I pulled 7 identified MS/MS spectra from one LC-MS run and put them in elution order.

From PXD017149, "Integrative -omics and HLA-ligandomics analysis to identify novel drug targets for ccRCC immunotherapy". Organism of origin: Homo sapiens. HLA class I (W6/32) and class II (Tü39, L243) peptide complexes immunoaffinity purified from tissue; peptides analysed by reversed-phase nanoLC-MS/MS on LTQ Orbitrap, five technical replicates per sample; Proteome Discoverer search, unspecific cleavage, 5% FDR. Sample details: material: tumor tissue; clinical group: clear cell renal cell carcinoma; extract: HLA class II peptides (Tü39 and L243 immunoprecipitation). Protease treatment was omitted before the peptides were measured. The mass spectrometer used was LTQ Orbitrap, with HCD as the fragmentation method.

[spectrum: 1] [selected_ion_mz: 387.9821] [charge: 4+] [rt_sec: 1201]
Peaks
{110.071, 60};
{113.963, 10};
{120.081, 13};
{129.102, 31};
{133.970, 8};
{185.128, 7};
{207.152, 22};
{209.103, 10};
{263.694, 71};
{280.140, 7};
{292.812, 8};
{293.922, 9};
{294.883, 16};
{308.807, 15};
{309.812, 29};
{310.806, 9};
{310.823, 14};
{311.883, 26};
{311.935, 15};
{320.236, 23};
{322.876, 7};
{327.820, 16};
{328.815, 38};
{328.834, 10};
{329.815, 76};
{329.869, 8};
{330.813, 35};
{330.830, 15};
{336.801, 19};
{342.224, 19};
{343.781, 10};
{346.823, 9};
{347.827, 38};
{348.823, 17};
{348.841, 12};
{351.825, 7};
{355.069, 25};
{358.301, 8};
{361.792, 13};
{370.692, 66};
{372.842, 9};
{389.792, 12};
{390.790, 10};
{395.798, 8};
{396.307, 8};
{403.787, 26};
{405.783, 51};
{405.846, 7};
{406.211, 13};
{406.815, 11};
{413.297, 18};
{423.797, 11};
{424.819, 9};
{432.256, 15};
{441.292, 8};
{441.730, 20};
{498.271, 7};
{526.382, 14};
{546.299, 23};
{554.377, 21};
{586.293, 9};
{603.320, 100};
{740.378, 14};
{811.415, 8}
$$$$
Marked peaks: 110.071 [immonium H]; 280.140 [AAH internal]; 342.224 [b3]; 370.692 [y7^2]; 406.211 [y8^2]; 413.297 [a4]; 432.256 [y4]; 441.292 [b4]; 441.730 [y9^2]; 498.271 [y10^2]; 526.382 [a5]; 546.299 [y5]; 554.377 [b5]; 586.293 [y6-NH3]; 603.320 [y6]; 740.378 [y7]; 811.415 [y8]
Peptide matches:
1. GKRVLIAAHGNSLRG [near certain, 99%]
Formula: C66H117N25O18

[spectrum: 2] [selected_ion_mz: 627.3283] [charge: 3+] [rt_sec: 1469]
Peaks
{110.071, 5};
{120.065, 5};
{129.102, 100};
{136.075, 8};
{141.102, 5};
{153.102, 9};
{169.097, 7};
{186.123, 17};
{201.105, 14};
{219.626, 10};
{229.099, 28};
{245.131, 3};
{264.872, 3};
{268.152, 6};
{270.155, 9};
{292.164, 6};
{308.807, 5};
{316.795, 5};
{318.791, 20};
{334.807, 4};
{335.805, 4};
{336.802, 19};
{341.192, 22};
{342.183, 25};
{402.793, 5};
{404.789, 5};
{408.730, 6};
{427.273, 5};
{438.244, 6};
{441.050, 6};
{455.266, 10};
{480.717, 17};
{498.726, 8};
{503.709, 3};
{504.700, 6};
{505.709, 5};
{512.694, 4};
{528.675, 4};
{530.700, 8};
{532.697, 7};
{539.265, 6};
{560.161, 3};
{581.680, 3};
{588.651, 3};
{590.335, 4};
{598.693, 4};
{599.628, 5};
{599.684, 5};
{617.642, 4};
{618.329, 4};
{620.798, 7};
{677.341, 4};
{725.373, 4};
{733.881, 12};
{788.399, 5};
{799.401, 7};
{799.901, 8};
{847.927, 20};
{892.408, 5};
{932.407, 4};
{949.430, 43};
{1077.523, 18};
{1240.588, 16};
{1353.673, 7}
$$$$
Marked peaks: 120.065 [y1]; 136.075 [immonium Y]; 169.097 [b2-NH3]; 186.123 [b2]; 342.183 [PMI internal]; 455.266 [PMII internal]; 539.265 [y11^2]; 618.329 [PMIIY internal]; 620.798 [y12^2]; 677.341 [y13^2]; 725.373 [y14-NH3^2]; 733.881 [y14^2]; 799.401 [y15^2]; 799.901 [y15^2 13C]; 847.927 [y16^2]; 892.408 [y9]; 932.407 [y10-NH3]; 949.430 [y10]; 1077.523 [y11]; 1240.588 [y12]; 1353.673 [y13]
Peptide matches:
1. GKPMIIYKGGTSREGGQT [near certain, 99%]
Formula: C80H134N24O26S | Source protein: Gelsolin (GSN, P06396) | Location: 541-558

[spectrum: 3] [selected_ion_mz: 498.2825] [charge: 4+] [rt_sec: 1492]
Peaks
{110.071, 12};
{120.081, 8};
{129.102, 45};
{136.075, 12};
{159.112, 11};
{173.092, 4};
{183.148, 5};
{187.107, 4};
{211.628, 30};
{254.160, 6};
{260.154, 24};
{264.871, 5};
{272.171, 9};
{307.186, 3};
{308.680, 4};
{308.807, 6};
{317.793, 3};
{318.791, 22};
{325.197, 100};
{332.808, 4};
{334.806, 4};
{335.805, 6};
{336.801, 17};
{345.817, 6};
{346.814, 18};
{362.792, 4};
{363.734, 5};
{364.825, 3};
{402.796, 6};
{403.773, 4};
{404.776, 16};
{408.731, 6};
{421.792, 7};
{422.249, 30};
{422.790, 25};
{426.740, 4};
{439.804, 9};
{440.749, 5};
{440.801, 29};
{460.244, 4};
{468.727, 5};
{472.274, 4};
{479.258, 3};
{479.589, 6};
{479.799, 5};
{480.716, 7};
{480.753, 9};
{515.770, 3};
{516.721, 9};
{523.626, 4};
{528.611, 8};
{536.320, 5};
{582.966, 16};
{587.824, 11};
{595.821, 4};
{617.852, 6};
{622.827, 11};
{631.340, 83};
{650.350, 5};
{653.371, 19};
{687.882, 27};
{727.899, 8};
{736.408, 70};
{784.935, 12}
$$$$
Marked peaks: 136.075 [immonium Y]; 211.628 [b4^2]; 254.160 [b2]; 260.154 [b5^2]; 307.186 [b3-H2O]; 308.680 [b6^2]; 325.197 [b3]; 422.249 [b4]; 523.626 [y16^3]; 587.824 [y12^2]; 622.827 [y13-NH3^2]; 631.340 [y13^2]; 687.882 [y14^2]; 727.899 [y15-NH3^2]; 736.408 [y15^2]; 784.935 [y16^2]
Peptide matches:
1. RPAPPPISGGGYRARPAKAA [very likely, 90%]
Formula: C88H144N30O23 | Source protein: Fibrinogen beta chain (FGB, P02675) | Location: 60-79

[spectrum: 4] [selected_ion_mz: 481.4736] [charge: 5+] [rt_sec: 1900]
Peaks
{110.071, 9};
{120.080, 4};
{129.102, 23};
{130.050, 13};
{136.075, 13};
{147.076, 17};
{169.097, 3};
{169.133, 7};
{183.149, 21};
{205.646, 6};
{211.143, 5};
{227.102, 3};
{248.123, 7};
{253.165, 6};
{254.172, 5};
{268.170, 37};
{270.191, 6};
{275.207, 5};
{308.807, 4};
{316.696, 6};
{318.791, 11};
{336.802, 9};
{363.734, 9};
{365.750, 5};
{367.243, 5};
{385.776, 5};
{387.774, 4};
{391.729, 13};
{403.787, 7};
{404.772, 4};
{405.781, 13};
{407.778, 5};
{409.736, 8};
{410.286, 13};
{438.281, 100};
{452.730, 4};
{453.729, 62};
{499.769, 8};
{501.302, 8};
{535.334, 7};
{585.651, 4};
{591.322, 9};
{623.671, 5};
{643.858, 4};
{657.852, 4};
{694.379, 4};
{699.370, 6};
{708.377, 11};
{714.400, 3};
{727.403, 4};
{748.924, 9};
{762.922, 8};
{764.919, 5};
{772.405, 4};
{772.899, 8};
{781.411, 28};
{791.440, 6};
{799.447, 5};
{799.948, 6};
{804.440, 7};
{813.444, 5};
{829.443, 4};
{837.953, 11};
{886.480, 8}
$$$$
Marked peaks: 130.050 [y1-NH3]; 136.075 [immonium Y]; 147.076 [y1]; 169.097 [PA internal]; 183.149 [PI-CO internal]; 211.143 [PI internal]; 248.123 [y2]; 253.165 [b2-NH3]; 268.170 [b5^2]; 270.191 [b2]; 316.696 [b6^2]; 367.243 [b3]; 410.286 [a4]; 438.281 [b4]; 535.334 [b5]; 591.322 [y18^3]; 623.671 [y19^3]; 772.405 [y16-H2O^2]; 772.899 [y16-NH3^2]; 781.411 [y16^2]; 829.443 [y17-NH3^2]; 837.953 [y17^2]; 886.480 [y18^2]
Peptide matches:
1. LRPAPPPISGGGYRARPAKAAATQ [very likely, 90%]
Formula: C106H175N35O29 | Source protein: Fibrinogen beta chain (FGB, P02675) | Location: 59-82

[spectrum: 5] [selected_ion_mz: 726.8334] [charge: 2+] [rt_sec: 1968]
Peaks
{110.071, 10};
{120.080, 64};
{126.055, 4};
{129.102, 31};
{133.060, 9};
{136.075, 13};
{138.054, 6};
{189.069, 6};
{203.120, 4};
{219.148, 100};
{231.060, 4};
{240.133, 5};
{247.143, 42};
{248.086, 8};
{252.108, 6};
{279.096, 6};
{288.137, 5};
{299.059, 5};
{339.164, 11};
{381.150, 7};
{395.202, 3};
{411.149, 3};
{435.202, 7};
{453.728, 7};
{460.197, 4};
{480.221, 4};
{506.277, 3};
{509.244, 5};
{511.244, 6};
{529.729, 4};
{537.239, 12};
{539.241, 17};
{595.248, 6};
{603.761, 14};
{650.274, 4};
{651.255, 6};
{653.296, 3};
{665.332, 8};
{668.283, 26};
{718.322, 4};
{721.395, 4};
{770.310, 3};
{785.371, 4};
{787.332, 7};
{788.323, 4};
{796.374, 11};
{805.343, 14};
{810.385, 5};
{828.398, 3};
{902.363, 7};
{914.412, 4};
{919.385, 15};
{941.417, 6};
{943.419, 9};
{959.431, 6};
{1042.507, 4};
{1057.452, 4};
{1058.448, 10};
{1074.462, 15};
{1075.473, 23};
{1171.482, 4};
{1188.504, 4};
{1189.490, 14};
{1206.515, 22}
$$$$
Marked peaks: 110.071 [immonium H]; 120.080 [immonium F]; 133.060 [y1]; 136.075 [immonium Y]; 189.069 [MG internal]; 219.148 [a2]; 231.060 [y2-NH3]; 247.143 [b2]; 248.086 [y2]; 252.108 [NH internal]; 279.096 [YD internal]; 288.137 [VMG internal]; 381.150 [NHE internal]; 395.202 [HEK internal]; 411.149 [y3]; 435.202 [b4]; 460.197 [y7^2]; 480.221 [VNHE internal]; 509.244 [NHEK internal]; 529.729 [y9-NH3^2]; 539.241 [y4]; 595.248 [y10-NH3^2]; 603.761 [y10^2]; 650.274 [y5-H2O]; 651.255 [y5-NH3]; 653.296 [y11^2]; 668.283 [y5]; 718.322 [prec-NH3^2]; 785.371 [b7]; 787.332 [y6-H2O]; 788.323 [y6-NH3]; 805.343 [y6]; 902.363 [y7-NH3]; 914.412 [b8]; 919.385 [y7]; 1042.507 [b9]; 1058.448 [y9-NH3]; 1075.473 [y9]; 1188.504 [y10-H2O]; 1189.490 [y10-NH3]; 1206.515 [y10]
Peptide matches:
1. FVMGVNHEKYDN [near certain, 99%]
Formula: C64H93N17O20S | Source protein: Glyceraldehyde-3-phosphate dehydrogenase (GAPDH, P04406) | Location: 131-142

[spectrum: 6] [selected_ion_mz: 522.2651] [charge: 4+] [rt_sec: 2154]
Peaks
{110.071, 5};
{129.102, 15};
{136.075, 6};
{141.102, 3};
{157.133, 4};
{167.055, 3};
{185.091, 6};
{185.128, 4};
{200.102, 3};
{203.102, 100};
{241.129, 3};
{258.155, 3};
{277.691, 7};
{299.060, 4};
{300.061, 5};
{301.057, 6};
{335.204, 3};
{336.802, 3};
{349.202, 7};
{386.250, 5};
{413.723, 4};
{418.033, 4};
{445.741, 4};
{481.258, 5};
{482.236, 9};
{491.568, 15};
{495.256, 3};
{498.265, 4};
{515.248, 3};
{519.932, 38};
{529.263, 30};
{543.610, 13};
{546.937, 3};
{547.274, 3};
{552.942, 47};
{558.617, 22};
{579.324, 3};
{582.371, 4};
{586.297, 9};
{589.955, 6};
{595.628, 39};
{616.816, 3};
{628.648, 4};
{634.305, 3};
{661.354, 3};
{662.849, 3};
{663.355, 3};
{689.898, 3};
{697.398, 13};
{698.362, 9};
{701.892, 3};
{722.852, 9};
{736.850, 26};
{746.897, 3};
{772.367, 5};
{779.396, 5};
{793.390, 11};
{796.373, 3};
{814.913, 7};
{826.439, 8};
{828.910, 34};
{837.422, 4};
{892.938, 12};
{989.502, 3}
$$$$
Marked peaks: 110.071 [immonium H]; 136.075 [immonium Y]; 157.133 [LA-CO internal]; 185.091 [y2-H2O]; 185.128 [LA internal]; 200.102 [AQ internal]; 203.102 [y2]; 241.129 [b2-NH3]; 258.155 [b2]; 349.202 [b6^2]; 386.250 [b3]; 413.723 [b7^2]; 491.568 [b12^3]; 495.256 [b8^2]; 529.263 [b13^3]; 552.942 [b14^3]; 582.371 [b5]; 595.628 [b15^3]; 616.816 [b10^2]; 628.648 [b16^3]; 697.398 [b6]; 736.850 [b12^2]; 793.390 [b13^2]; 826.439 [b7]; 828.910 [b14^2]; 892.938 [b15^2]; 989.502 [b8]
Peptide matches:
1. TRKPVDEYKDCHLAQVPS [near certain, 99%]
Formula: C90H144N26O29S | Source protein: Serotransferrin (TF, P02787) | Location: 250-267

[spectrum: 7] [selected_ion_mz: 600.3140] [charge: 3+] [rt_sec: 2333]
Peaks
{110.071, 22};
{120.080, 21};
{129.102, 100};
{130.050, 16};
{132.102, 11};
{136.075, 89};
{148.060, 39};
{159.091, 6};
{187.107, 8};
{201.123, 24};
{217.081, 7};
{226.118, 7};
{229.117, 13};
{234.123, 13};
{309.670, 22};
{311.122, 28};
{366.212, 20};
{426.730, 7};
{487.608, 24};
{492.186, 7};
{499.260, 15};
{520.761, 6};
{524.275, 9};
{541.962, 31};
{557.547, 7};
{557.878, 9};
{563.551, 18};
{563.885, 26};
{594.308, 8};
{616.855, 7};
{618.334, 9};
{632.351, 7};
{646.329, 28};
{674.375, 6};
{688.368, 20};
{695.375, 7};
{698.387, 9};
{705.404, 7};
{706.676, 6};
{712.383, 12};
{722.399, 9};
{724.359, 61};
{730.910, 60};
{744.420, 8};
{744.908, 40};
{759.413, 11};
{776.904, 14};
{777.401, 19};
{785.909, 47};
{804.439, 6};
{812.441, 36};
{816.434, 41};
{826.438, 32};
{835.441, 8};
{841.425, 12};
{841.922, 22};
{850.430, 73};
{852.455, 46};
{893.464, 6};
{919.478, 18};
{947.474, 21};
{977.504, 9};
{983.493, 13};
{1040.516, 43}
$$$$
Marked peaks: 120.080 [immonium F]; 130.050 [y1-H2O]; 136.075 [immonium Y]; 148.060 [y1]; 201.123 [a2]; 229.117 [b2]; 311.122 [y2]; 426.730 [y7^2]; 499.260 [b4]; 520.761 [y9^2]; 524.275 [y13^3]; 594.308 [prec-H2O^3]; 618.334 [a5]; 646.329 [b5]; 688.368 [b12^2]; 724.359 [y6]; 744.908 [b13^2]; 759.413 [b6]; 776.904 [y13-H2O^2]; 777.401 [y13-NH3^2]; 785.909 [y13^2]; 816.434 [b7]; 826.438 [b14^2]; 841.425 [y14-H2O^2]; 841.922 [y14-NH3^2]; 850.430 [y14^2]; 852.455 [y7]; 919.478 [a8]; 947.474 [b8]; 983.493 [y8]; 1040.516 [y9]
Peptide matches:
1. VENRFIGMKSRGIYE [near certain, 99%]
Formula: C79H127N23O23S | Source protein: Argininosuccinate synthase (ASS1, P00966) | Location: 269-283